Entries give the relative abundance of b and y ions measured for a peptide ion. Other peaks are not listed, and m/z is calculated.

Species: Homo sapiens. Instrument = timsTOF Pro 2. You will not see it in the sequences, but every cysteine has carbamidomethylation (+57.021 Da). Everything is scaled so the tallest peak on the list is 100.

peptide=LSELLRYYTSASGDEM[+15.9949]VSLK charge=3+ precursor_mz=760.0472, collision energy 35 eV
330.166 | 49 (b3); 347.229 | 68 (y3); 438.253 | 65 (b7++); 443.250 | 40 (b4); 446.297 | 38 (y4); 491.232 | 96 (y9++);
519.785 | 88 (b8++); 526.750 | 95 (y10++); 570.308 | 59 (b9++); 593.333 | 38 (y5); 649.343 | 100 (b11++); 692.859 | 74 (b12++);
702.322 | 65 (y13++); 712.435 | 62 (b6); 721.370 | 55 (b13++); 722.375 | 81 (y6); 837.402 | 63 (y7); 861.904 | 53 (y15++);
875.499 | 31 (b7); 894.424 | 62 (y8); 916.922 | 7 (b16++); 918.446 | 38 (y16++); 966.456 | 17 (b17++); 974.988 | 8 (y17++);
981.456 | 78 (y9); 1038.562 | 29 (b8); 1039.509 | 67 (y18++); 1052.493 | 49 (y10); 1066.514 | 87 (b19++); 1083.025 | 79 (y19++);
1139.525 | 47 (y11); 1139.609 | 23 (b9); 1240.573 | 32 (y12); 1297.679 | 89 (b11)

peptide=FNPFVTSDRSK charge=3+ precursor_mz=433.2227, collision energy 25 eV
262.119 | 26 (b2); 347.180 | 42 (y6++); 359.171 | 23 (b3); 390.246 | 28 (y3); 470.248 | 40 (y8++); 518.775 | 100 (y9++);
575.796 | 33 (y10++); 592.305 | 25 (y5); 693.353 | 64 (y6); 706.356 | 3 (b6); 792.421 | 22 (y7); 939.489 | 42 (y8)

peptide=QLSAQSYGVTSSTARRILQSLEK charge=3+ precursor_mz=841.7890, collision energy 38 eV
329.182 | 47 (b3); 400.219 | 31 (b4); 615.310 | 34 (b6); 778.373 | 48 (b7); 873.497 | 57 (y16++); 934.463 | 36 (b9);
955.029 | 52 (y17++); 998.545 | 86 (y18++); 1062.574 | 63 (y19++); 1098.093 | 47 (y20++); 1141.609 | 100 (y21++)

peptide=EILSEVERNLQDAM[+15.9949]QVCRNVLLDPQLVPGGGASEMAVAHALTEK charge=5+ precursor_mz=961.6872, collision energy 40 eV
377.203 | 36 (y3); 561.324 | 30 (y5); 671.361 | 14 (b6); 679.343 | 50 (y13++); 698.383 | 12 (y6); 736.364 | 46 (y15++);
769.420 | 24 (y7); 813.401 | 100 (y17++); 862.935 | 36 (y18++); 868.489 | 46 (y8); 919.477 | 34 (y19++); 939.526 | 23 (y9);
983.507 | 39 (y20++); 1032.033 | 71 (y21++); 1089.547 | 25 (y22++); 1202.631 | 27 (y24++); 1357.678 | 21 (y13)

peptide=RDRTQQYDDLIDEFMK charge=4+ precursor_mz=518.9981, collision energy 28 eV
272.135 | 25 (b2); 278.153 | 26 (y2); 532.249 | 49 (b8++); 554.264 | 4 (y4); 589.763 | 100 (b9++); 646.305 | 82 (b10++);
669.291 | 42 (y5); 760.360 | 56 (b12++); 782.375 | 29 (y6); 895.459 | 19 (y7); 948.465 | 31 (b7)

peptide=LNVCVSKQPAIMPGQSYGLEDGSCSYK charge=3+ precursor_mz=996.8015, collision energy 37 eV
228.134 | 9 (b2); 327.203 | 9 (b3); 397.208 | 12 (y3); 465.247 | 9 (b8++); 487.233 | 8 (b4); 513.774 | 9 (b9++);
549.292 | 19 (b10++); 557.239 | 7 (y4); 558.237 | 8 (y10++); 586.302 | 13 (b5); 605.834 | 38 (b11++); 639.769 | 11 (y11++);
644.271 | 11 (y5); 671.354 | 33 (b12++); 673.334 | 22 (b6); 683.285 | 14 (y12++); 701.292 | 13 (y6); 719.881 | 8 (b13++);
747.314 | 7 (y13++); 748.392 | 8 (b14++); 801.429 | 4 (b7); 812.421 | 13 (b15++); 816.319 | 6 (y7); 824.351 | 100 (y15++);
855.937 | 8 (b16++); 889.872 | 35 (y16++); 929.487 | 15 (b8); 937.469 | 6 (b17++); 945.362 | 5 (y8); 946.414 | 9 (y17++);
965.979 | 2 (b18++); 981.932 | 5 (y18++); 1022.521 | 9 (b19++); 1030.459 | 12 (y19++); 1058.446 | 3 (y9); 1087.043 | 6 (b20++);
1094.488 | 6 (y20++); 1097.577 | 11 (b10); 1115.467 | 15 (y10); 1144.556 | 12 (b21++); 1173.067 | 6 (b22++); 1202.051 | 5 (y22++);
1210.661 | 9 (b11); 1216.583 | 6 (b23++); 1251.586 | 8 (y23++); 1278.531 | 6 (y11); 1296.598 | 7 (b24++); 1331.601 | 12 (y24++);
1341.702 | 31 (b12); 1365.563 | 6 (y12); 1381.135 | 11 (y25++); 1438.157 | 6 (y26++); 1493.621 | 6 (y13); 1495.776 | 5 (b14);
1550.643 | 7 (y14); 1623.835 | 4 (b15); 1647.696 | 4 (y15)

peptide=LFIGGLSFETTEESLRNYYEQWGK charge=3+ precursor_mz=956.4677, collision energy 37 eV
261.160 | 60 (b2); 374.244 | 46 (b3); 390.214 | 9 (y3); 431.265 | 26 (b4); 488.287 | 28 (b5); 518.272 | 2 (y4);
601.371 | 31 (b6); 622.296 | 5 (y9++); 647.315 | 3 (y5); 678.838 | 5 (y10++); 688.403 | 20 (b7); 722.354 | 8 (y11++);
786.876 | 14 (y12++); 810.378 | 3 (y6); 835.471 | 4 (b8); 851.397 | 5 (y13++); 890.959 | 4 (b16++); 901.921 | 9 (y14++);
947.981 | 2 (b17++); 952.445 | 16 (y15++); 964.514 | 2 (b9); 1016.966 | 21 (y16++); 1029.513 | 8 (b18++); 1065.562 | 4 (b10);
1087.484 | 5 (y8); 1090.500 | 24 (y17++); 1134.016 | 51 (y18++); 1166.609 | 2 (b11); 1175.566 | 5 (b20++); 1190.558 | 20 (y19++);
1219.069 | 27 (y20++); 1239.595 | 5 (b21++); 1243.585 | 3 (y9); 1247.580 | 100 (y21++); 1295.652 | 4 (b12); 1304.122 | 47 (y22++);
1332.635 | 4 (b22++); 1361.145 | 1 (b23++); 1377.656 | 4 (y23++); 1424.694 | 1 (b13); 1624.810 | 1 (b15)

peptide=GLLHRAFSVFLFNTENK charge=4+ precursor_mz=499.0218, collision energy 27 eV
261.156 | 25 (y2); 324.701 | 35 (b6++); 398.235 | 75 (b7++); 441.751 | 48 (b8++); 491.246 | 11 (y4); 491.285 | 100 (b9++);
564.819 | 60 (b10++); 577.357 | 63 (b5); 605.289 | 40 (y5); 621.361 | 46 (b11++); 752.357 | 38 (y6); 795.462 | 29 (b7);
865.441 | 23 (y7); 882.494 | 37 (b8); 981.563 | 28 (b9); 1128.631 | 29 (b10); 1241.715 | 32 (b11)

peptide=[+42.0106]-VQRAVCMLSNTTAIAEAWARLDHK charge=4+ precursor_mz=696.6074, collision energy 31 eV
284.172 | 28 (y2); 378.695 | 39 (b6++); 497.283 | 38 (b4); 500.757 | 38 (b8++); 512.283 | 24 (y4); 544.273 | 31 (b9++);
563.294 | 28 (y9++); 596.352 | 32 (b5); 598.812 | 34 (y10++); 601.294 | 41 (b10++); 651.818 | 51 (b11++); 655.354 | 100 (y11++);
690.873 | 43 (y12++); 739.421 | 31 (y6); 741.397 | 77 (y13++); 756.382 | 27 (b6); 791.920 | 39 (y14++); 848.942 | 24 (y15++);
887.423 | 60 (b7); 892.458 | 25 (y16++); 894.443 | 8 (b16++); 925.500 | 23 (y7); 949.000 | 65 (y17++); 1000.507 | 30 (b8);
1014.520 | 20 (y18++); 1087.539 | 28 (b9); 1094.536 | 31 (y19++); 1179.588 | 14 (y21++); 1196.617 | 23 (y10); 1201.582 | 11 (b10)

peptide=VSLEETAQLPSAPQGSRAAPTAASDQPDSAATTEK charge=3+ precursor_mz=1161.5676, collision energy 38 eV
730.362 | 29 (b7); 795.368 | 87 (y16++); 858.420 | 30 (b8); 971.504 | 59 (b9); 1016.483 | 68 (y21++); 1129.038 | 68 (y23++);
1162.522 | 100 (y11); 1164.557 | 98 (y24++); 1226.626 | 22 (b12); 1256.599 | 39 (y26++)

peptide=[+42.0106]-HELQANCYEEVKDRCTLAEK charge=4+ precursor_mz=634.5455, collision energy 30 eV
309.119 | 72 (b2); 422.203 | 54 (b3); 439.232 | 71 (y7++); 448.190 | 83 (b7++); 550.262 | 99 (b4); 594.243 | 52 (b9++);
610.327 | 56 (y10++); 621.299 | 50 (b5); 674.848 | 83 (y11++); 735.342 | 43 (b6); 739.369 | 86 (y12++); 820.901 | 81 (y13++);
895.373 | 63 (b7); 900.916 | 75 (y14++); 957.938 | 52 (y15++); 992.483 | 72 (y8); 993.456 | 100 (y16++); 1316.521 | 6 (b10)